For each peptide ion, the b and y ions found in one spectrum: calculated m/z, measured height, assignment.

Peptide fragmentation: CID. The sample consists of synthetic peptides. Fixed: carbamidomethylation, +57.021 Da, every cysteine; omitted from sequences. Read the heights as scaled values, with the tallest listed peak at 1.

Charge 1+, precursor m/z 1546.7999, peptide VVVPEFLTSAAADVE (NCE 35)
<pre>
• 763.3469 — 0.02 y8;
• 784.4603 — 0.05 b7;
• 876.4309 — 0.03 y9;
• 885.5081 — 0.04 b8;
• 972.5400 — 0.04 b9;
• 1023.4993 — 0.02 y10;
• 1043.5771 — 0.15 b10;
• 1114.6143 — 0.26 b11;
• 1185.6514 — 0.30 b12;
• 1249.5947 — 0.35 y12;
• 1300.6783 — 0.61 b13;
• 1348.6631 — 0.10 y13;
• 1399.7467 — 1.00 b14
</pre>

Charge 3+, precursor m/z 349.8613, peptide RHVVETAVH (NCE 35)
<pre>
• 147.5873 — 0.05 b2^2;
• 156.0768 — 0.39 y1;
• 197.1215 — 0.22 b3^2;
• 214.1186 — 0.03 y4^2;
• 246.6557 — 0.72 b4^2;
• 255.1452 — 0.07 y2;
• 278.6399 — 0.02 y5^2;
• 294.1673 — 0.51 b2;
• 311.1770 — 0.55 b5^2;
• 326.1823 — 0.14 y3;
• 328.1741 — 0.30 y6^2;
• 361.7008 — 0.11 b6^2;
• 377.7083 — 0.09 y7^2;
• 393.2357 — 1.00 b3;
• 397.2194 — 0.19 b7^2;
• 427.2299 — 0.51 y4;
• 446.2378 — 0.05 y8^2;
• 492.3041 — 0.18 b4;
• 556.2725 — 0.95 y5;
• 621.3467 — 0.04 b5;
• 655.3409 — 0.14 y6;
• 722.3944 — 0.02 b6;
• 793.4315 — 0.07 b7
</pre>

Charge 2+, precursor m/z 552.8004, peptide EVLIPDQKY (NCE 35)
<pre>
• 182.0812 — 0.03 y1;
• 229.1183 — 0.03 b2;
• 325.6609 — 0.02 y5^2;
• 342.2024 — 0.10 b3;
• 382.2029 — 0.01 y6^2;
• 438.2347 — 0.07 y3;
• 438.7449 — 0.02 y7^2;
• 455.2864 — 0.15 b4;
• 462.2635 — 0.09 b8^2;
• 650.3144 — 1.00 y5;
• 667.3661 — 0.02 b6;
• 763.3985 — 0.09 y6;
• 795.4247 — 0.01 b7;
• 876.4825 — 0.09 y7;
• 923.5197 — 0.06 b8
</pre>

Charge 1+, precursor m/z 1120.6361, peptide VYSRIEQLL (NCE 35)
<pre>
• 373.2445 — 0.02 y3;
• 506.2722 — 0.27 b4;
• 615.3712 — 0.01 y5;
• 619.3562 — 0.10 b5;
• 748.3988 — 1.00 b6;
• 771.4723 — 0.06 y6;
• 858.5043 — 0.13 y7;
• 876.4574 — 0.34 b7;
• 989.5414 — 0.51 b8;
• 1021.5677 — 0.03 y8
</pre>

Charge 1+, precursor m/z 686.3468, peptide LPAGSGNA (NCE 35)
<pre>
• 204.0979 — 0.01 y2;
• 211.1441 — 0.02 b2;
• 261.1194 — 0.02 y3;
• 282.1812 — 0.09 b3;
• 339.2027 — 0.12 b4;
• 348.1514 — 0.03 y4;
• 405.1729 — 0.25 y5;
• 426.2347 — 0.18 b5;
• 476.2100 — 0.21 y6;
• 483.2562 — 0.26 b6;
• 573.2627 — 1.00 y7;
• 597.2991 — 0.60 b7
</pre>

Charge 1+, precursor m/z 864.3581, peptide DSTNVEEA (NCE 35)
<pre>
• 348.1401 — 0.02 y3;
• 418.1569 — 0.03 b4;
• 447.2086 — 0.04 y4;
• 517.2253 — 0.64 b5;
• 561.2515 — 0.04 y5;
• 646.2679 — 0.47 b6;
• 662.2991 — 0.08 y6;
• 749.3312 — 0.02 y7;
• 775.3104 — 1.00 b7
</pre>

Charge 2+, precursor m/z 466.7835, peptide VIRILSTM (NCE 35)
<pre>
• 150.0583 — 0.19 y1;
• 213.1598 — 0.07 b2;
• 251.1060 — 0.16 y2;
• 338.1380 — 0.39 y3;
• 369.2609 — 0.17 b3;
• 392.2580 — 0.10 b7^2;
• 417.2493 — 0.01 y7^2;
• 451.2221 — 0.04 y4;
• 482.3449 — 0.07 b4;
• 564.3062 — 0.11 y5;
• 595.4290 — 1.00 b5;
• 682.4610 — 0.23 b6;
• 720.4073 — 0.31 y6;
• 783.5087 — 0.46 b7;
• 833.4913 — 0.01 y7
</pre>

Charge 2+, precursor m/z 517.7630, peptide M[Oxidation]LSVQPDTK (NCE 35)
<pre>
• 230.6237 — 0.02 y4^2;
• 248.1605 — 0.19 y2;
• 261.1267 — 0.36 b2;
• 348.1588 — 0.13 b3;
• 363.1874 — 0.01 y3;
• 447.2272 — 0.06 b4;
• 460.2402 — 0.75 y4;
• 575.2858 — 0.29 b5;
• 588.2988 — 0.22 y5;
• 687.3672 — 0.33 y6;
• 774.3992 — 1.00 y7;
• 787.3655 — 0.19 b7;
• 887.4833 — 0.05 y8;
• 888.4131 — 0.04 b8
</pre>

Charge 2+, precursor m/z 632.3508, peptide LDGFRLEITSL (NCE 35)
<pre>
• 219.1339 — 0.23 y2;
• 229.1183 — 0.03 b2;
• 320.1816 — 0.26 y3;
• 433.2082 — 0.16 b4;
• 472.7636 — 0.03 b8^2;
• 518.2953 — 0.10 y9^2;
• 523.2875 — 0.19 b9^2;
• 562.3083 — 0.10 y5;
• 566.8035 — 0.48 b10^2;
• 575.8088 — 0.42 y10^2;
• 589.3093 — 0.19 b5;
• 675.3923 — 0.06 y6;
• 702.3933 — 0.10 b6;
• 831.4359 — 0.52 b7;
• 944.5200 — 1.00 b8;
• 1035.5834 — 0.16 y9;
• 1045.5676 — 0.81 b9;
• 1132.5997 — 0.10 b10;
• 1150.6102 — 0.03 y10
</pre>